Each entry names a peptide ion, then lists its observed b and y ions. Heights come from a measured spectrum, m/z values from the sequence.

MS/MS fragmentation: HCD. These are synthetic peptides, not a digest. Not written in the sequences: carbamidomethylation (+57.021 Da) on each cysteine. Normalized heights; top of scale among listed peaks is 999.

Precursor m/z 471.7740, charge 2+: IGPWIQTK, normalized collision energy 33
Ion at 147.113, int. 160 y(1)
Ion at 171.113, int. 190 b(2)
Ion at 248.160, int. 190 y(2)
Ion at 268.166, int. 20 b(3)
Ion at 338.195, int. 20 y(5)^2
Ion at 376.219, int. 240 y(3)
Ion at 386.721, int. 999 y(6)^2
Ion at 415.232, int. 100 y(7)^2
Ion at 454.245, int. 70 b(4)
Ion at 489.303, int. 569 y(4)
Ion at 675.382, int. 709 y(5)
Ion at 772.435, int. 210 y(6)
Ion at 829.457, int. 500 y(7)

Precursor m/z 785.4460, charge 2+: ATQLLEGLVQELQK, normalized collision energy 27
Ion at 147.113, int. 110 y(1)
Ion at 173.092, int. 40 b(2)
Ion at 275.171, int. 130 y(2)
Ion at 301.151, int. 500 b(3)
Ion at 388.255, int. 130 y(3)
Ion at 414.235, int. 579 b(4)
Ion at 517.298, int. 210 y(4)
Ion at 522.290, int. 10 y(9)^2
Ion at 527.319, int. 260 b(5)
Ion at 645.357, int. 340 y(5)
Ion at 656.361, int. 150 b(6)
Ion at 699.404, int. 70 y(12)^2
Ion at 713.383, int. 90 b(7)
Ion at 744.425, int. 430 y(6)
Ion at 826.467, int. 140 b(8)
Ion at 857.509, int. 170 y(7)
Ion at 914.531, int. 999 y(8)
Ion at 925.535, int. 90 b(9)
Ion at 1043.573, int. 999 y(9)
Ion at 1053.594, int. 20 b(10)
Ion at 1156.657, int. 609 y(10)
Ion at 1182.636, int. 40 b(11)
Ion at 1269.741, int. 240 y(11)
Ion at 1295.721, int. 20 b(12)
Ion at 1397.800, int. 20 y(12)

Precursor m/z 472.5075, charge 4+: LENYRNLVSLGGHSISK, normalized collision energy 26
Ion at 147.113, int. 140 y(1)
Ion at 234.145, int. 70 y(2)
Ion at 243.134, int. 450 b(2)
Ion at 286.164, int. 50 y(5)^2
Ion at 295.831, int. 20 y(9)^3
Ion at 314.674, int. 60 y(6)^2
Ion at 338.674, int. 30 b(5)^2
Ion at 343.185, int. 220 y(7)^2
Ion at 347.229, int. 40 y(3)
Ion at 357.177, int. 30 b(3)
Ion at 395.696, int. 150 b(6)^2
Ion at 399.727, int. 240 y(8)^2
Ion at 434.261, int. 100 y(4)
Ion at 443.243, int. 719 y(9)^2
Ion at 452.238, int. 90 b(7)^2
Ion at 456.597, int. 50 y(13)^3
Ion at 492.777, int. 190 y(10)^2
Ion at 501.772, int. 20 b(8)^2
Ion at 510.951, int. 110 y(14)^3
Ion at 545.288, int. 30 b(9)^2
Ion at 548.965, int. 999 y(15)^3
Ion at 571.320, int. 60 y(5)
Ion at 591.980, int. 669 y(16)^3
Ion at 606.341, int. 110 y(12)^2
Ion at 628.341, int. 110 y(6)
Ion at 630.341, int. 20 b(11)^2
Ion at 676.341, int. 10 b(5)
Ion at 685.363, int. 729 y(7)
Ion at 765.923, int. 10 y(14)^2
Ion at 770.897, int. 20 b(14)^2
Ion at 790.384, int. 210 b(6)
Ion at 798.447, int. 150 y(8)
Ion at 885.479, int. 549 y(9)
Ion at 903.468, int. 130 b(7)
Ion at 984.547, int. 30 y(10)
Ion at 1002.537, int. 20 b(8)

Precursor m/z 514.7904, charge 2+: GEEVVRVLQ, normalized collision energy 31
Ion at 147.076, int. 500 y(1)
Ion at 187.071, int. 739 b(2)
Ion at 260.160, int. 150 y(2)
Ion at 316.114, int. 470 b(3)
Ion at 335.680, int. 70 b(6)^2
Ion at 415.182, int. 100 b(4)
Ion at 515.330, int. 619 y(4)
Ion at 614.398, int. 999 y(5)
Ion at 670.352, int. 210 b(6)
Ion at 713.467, int. 669 y(6)
Ion at 769.420, int. 330 b(7)
Ion at 842.509, int. 979 y(7)
Ion at 882.504, int. 330 b(8)

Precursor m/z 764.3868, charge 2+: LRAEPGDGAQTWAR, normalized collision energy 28
Ion at 175.119, int. 150 y(1)
Ion at 270.192, int. 100 b(2)
Ion at 470.272, int. 390 b(4)
Ion at 529.754, int. 70 y(10)^2
Ion at 548.773, int. 40 b(11)^2
Ion at 739.373, int. 989 b(7)
Ion at 789.400, int. 999 y(7)
Ion at 867.432, int. 30 b(9)
Ion at 904.427, int. 30 y(8)
Ion at 995.490, int. 40 b(10)
Ion at 1058.501, int. 579 y(10)
Ion at 1096.538, int. 60 b(11)
Ion at 1187.544, int. 40 y(11)
Ion at 1258.581, int. 130 y(12)
Ion at 1282.617, int. 40 b(12)
Ion at 1353.655, int. 90 b(13)

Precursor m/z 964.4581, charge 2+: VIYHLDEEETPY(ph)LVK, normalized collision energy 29
Ion at 147.113, int. 330 y(1)
Ion at 213.160, int. 250 b(2)
Ion at 246.181, int. 260 y(2)
Ion at 359.265, int. 140 y(3)
Ion at 513.282, int. 480 b(4)
Ion at 626.366, int. 470 b(5)
Ion at 699.348, int. 879 y(5)
Ion at 741.393, int. 260 b(6)
Ion at 776.850, int. 999 y(12)^2
Ion at 800.395, int. 280 y(6)
Ion at 858.382, int. 699 y(13)^2
Ion at 870.436, int. 190 b(7)
Ion at 929.438, int. 180 y(7)
Ion at 999.478, int. 210 b(8)
Ion at 1058.481, int. 80 y(8)
Ion at 1128.521, int. 280 b(9)
Ion at 1229.568, int. 480 b(10)
Ion at 1302.550, int. 579 y(10)
Ion at 1415.634, int. 390 y(11)
Ion at 1552.693, int. 100 y(12)
Ion at 1569.651, int. 90 b(12)

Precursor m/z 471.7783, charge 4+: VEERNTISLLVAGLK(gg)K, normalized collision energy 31
Ion at 147.113, int. 40 y(1)
Ion at 229.118, int. 90 b(2)
Ion at 251.671, int. 40 y(3)^2
Ion at 280.182, int. 20 y(4)^2
Ion at 315.700, int. 80 y(5)^2
Ion at 365.180, int. 90 b(6)^2
Ion at 365.235, int. 20 y(6)^2
Ion at 389.251, int. 270 y(2)
Ion at 421.722, int. 40 b(7)^2
Ion at 421.777, int. 10 y(7)^2
Ion at 465.238, int. 160 b(8)^2
Ion at 502.335, int. 210 y(3)
Ion at 521.780, int. 110 b(9)^2
Ion at 559.356, int. 709 y(4)
Ion at 578.322, int. 60 b(10)^2
Ion at 627.856, int. 10 b(11)^2
Ion at 628.305, int. 40 b(5)
Ion at 630.393, int. 999 y(5)
Ion at 729.353, int. 220 b(6)
Ion at 729.462, int. 270 y(6)
Ion at 842.546, int. 80 y(7)
Ion at 929.469, int. 210 b(8)
Ion at 1042.553, int. 390 b(9)
Ion at 1155.637, int. 90 b(10)

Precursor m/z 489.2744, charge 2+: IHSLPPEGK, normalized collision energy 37
Ion at 147.113, int. 60 y(1)
Ion at 204.134, int. 240 y(2)
Ion at 251.150, int. 430 b(2)
Ion at 333.177, int. 30 y(3)
Ion at 338.182, int. 140 b(3)
Ion at 430.230, int. 190 y(4)
Ion at 432.732, int. 160 y(8)^2
Ion at 451.266, int. 30 b(4)
Ion at 527.282, int. 999 y(5)
Ion at 548.319, int. 20 b(5)
Ion at 640.366, int. 50 y(6)
Ion at 727.398, int. 110 y(7)

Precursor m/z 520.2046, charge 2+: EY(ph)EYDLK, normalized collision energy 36
Ion at 147.113, int. 929 y(1)
Ion at 260.197, int. 999 y(2)
Ion at 373.080, int. 190 b(2)
Ion at 375.224, int. 300 y(3)
Ion at 502.122, int. 60 b(3)
Ion at 538.287, int. 190 y(4)
Ion at 667.330, int. 130 y(5)
Ion at 910.359, int. 50 y(6)

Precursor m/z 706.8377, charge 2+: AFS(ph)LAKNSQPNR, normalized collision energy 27
Ion at 175.119, int. 160 y(1)
Ion at 219.113, int. 120 b(2)
Ion at 386.111, int. 150 b(3)
Ion at 386.215, int. 759 y(3)
Ion at 422.225, int. 100 y(7)^2
Ion at 457.744, int. 80 y(8)^2
Ion at 514.273, int. 629 y(4)
Ion at 570.232, int. 160 b(5)
Ion at 597.785, int. 310 y(10)^2
Ion at 601.305, int. 380 y(5)
Ion at 671.319, int. 40 y(11)^2
Ion at 698.327, int. 889 b(6)
Ion at 715.348, int. 999 y(6)
Ion at 812.370, int. 60 b(7)
Ion at 843.443, int. 699 y(7)
Ion at 914.480, int. 699 y(8)
Ion at 1027.564, int. 370 y(9)
Ion at 1194.563, int. 40 y(10)
Ion at 1238.557, int. 40 b(11)

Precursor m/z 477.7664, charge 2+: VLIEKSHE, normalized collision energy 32
Ion at 148.060, int. 40 y(1)
Ion at 213.160, int. 440 b(2)
Ion at 285.119, int. 340 y(2)
Ion at 326.244, int. 30 b(3)
Ion at 371.690, int. 260 y(6)^2
Ion at 372.151, int. 290 y(3)
Ion at 428.232, int. 320 y(7)^2
Ion at 500.246, int. 310 y(4)
Ion at 629.289, int. 589 y(5)
Ion at 742.373, int. 999 y(6)
Ion at 855.457, int. 200 y(7)